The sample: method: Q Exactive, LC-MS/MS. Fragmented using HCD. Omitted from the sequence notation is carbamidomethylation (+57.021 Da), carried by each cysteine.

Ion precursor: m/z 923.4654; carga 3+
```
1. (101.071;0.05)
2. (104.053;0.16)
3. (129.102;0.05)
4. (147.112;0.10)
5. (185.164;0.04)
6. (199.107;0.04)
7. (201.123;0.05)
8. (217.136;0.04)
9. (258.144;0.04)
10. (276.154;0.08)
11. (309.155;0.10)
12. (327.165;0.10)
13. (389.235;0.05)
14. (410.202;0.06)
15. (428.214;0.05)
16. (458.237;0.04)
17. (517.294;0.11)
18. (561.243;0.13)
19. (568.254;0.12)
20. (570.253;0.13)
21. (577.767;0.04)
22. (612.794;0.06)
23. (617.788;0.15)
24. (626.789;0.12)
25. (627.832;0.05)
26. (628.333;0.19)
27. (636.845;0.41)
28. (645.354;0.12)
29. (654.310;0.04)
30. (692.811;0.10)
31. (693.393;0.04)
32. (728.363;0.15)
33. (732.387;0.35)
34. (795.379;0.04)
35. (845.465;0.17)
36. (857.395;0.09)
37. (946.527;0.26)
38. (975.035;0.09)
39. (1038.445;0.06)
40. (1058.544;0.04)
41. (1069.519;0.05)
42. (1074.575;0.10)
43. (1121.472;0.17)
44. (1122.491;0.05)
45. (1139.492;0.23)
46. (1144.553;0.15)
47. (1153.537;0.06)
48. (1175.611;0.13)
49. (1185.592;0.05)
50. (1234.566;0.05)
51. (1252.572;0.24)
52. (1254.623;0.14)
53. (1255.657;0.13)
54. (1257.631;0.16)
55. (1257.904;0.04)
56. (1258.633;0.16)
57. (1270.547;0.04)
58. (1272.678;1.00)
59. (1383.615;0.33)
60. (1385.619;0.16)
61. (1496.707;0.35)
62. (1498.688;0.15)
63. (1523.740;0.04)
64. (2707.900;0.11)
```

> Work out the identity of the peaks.
147.112	y1
276.154	y2
389.235	y3
517.294	y5
645.354	y6
732.387	y7
845.465	y8
946.527	y9
1074.575	y10
1175.611	y11
1272.678	y12
636.845	y12^2
693.393	y13^2
1038.445	b11
1139.492	b12
570.253	b12^2
1252.572	b13
626.789	b13^2
1383.615	b14
1496.707	b15
129.102	y1-18
258.144	y2-18
628.333	y6-17
1255.657	y12-17
627.832	y12-18^2
1121.472	b12-18
561.243	b12-18^2
1234.566	b13-18
617.788	b13-18^2
201.123	a2
199.107	internal PT
309.155	internal PTQ-18
327.165	internal PTQ
428.214	internal PTQT
101.071	imm(Q)
104.053	imm(M)

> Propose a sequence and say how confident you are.
VEDAGVHSGDATLMLPTQTISQGAIEK
Confidence: 99%

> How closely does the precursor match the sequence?
The mass error is +1.6 ppm, as the calculated m/z is 923.4639.

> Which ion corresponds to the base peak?
The peak at m/z 1272.678 is y12: the last 12 residues (PTQTISQGAIEK), charge 1+.

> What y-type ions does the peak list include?
y1, y2, y3, y5, y6, y7, y8, y9, y10, y11, y12 and y13.